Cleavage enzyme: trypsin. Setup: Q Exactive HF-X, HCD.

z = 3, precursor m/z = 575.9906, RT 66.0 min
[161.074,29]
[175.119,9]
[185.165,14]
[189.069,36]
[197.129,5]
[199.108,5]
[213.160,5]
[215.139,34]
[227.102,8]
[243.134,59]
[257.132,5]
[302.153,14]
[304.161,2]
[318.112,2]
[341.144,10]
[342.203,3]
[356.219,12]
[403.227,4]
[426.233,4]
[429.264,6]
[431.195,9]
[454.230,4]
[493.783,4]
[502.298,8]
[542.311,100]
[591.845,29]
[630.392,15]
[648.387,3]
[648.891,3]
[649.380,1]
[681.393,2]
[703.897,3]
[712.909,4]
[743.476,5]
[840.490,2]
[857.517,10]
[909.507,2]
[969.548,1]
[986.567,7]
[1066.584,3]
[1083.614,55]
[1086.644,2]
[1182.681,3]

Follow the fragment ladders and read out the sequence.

The uncharged mass of the precursor at m/z 575.9906 (3+) is 1724.950 Da.

From a start of water plus a proton (19.018), the y ions read from the C-terminal end:
y1 175.119: +156.101 = R
y2 304.161: +129.042 = E
y3 403.227: +99.066 = V
y4 502.298: +99.071 = V
y5 630.392: +128.094 = K
y6 743.476: +113.084 = L/I
y7 857.517: +114.041 = N
y8 986.567: +129.050 = E
y9 1083.614: +97.047 = P
y10 1182.681: +99.067 = V
What is left from the last y ion to MH+: 543.28 = an unread stretch

b series, read from the N-terminus, beginning at a proton (1.007):
b2 189.069: +188.062 = a gap (could be G + M, or S + T, in either order)
b3 302.153: +113.084 = L/I
b4 431.195: +129.042 = E

Joining the ladders at b 431.195 and y 1182.681: 113.09 = L/I

Together the steps give [gap 188.062]LELVPENLKVVER, with each open stretch written as its mass. L is written for L/I.

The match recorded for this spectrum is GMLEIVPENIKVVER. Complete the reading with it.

The gap of 188.062 is GM, calculated 188.062.
The whole peptide comes to 1724.949 Da, against 1724.950 measured.

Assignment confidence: near certain
Interpreted peaks:
m/z 175.119: y1
m/z 304.161: y2
m/z 403.227: y3
m/z 502.298: y4
m/z 630.392: y5
m/z 743.476: y6
m/z 857.517: y7
m/z 429.264: y7++
m/z 986.567: y8
m/z 493.783: y8++
m/z 1083.614: y9
m/z 542.311: y9++
m/z 1182.681: y10
m/z 591.845: y10++
m/z 648.387: y11++
m/z 712.909: y12++
m/z 189.069: b2
m/z 302.153: b3
m/z 431.195: b4
m/z 840.490: y7-NH3
m/z 1066.584: y9-NH3
m/z 703.897: y12-H2O++
m/z 161.074: a2
m/z 185.165: int IV-CO
m/z 197.129: int VP
m/z 199.108: int PE-CO
m/z 213.160: int IV
m/z 215.139: int LE-CO
m/z 227.102: int PE
m/z 243.134: int LE
m/z 341.144: int PEN
m/z 342.203: int EIV
m/z 356.219: int LEI
m/z 454.230: int PENI
m/z 681.393: int PENIKV
m/z 648.891: y11++ M+1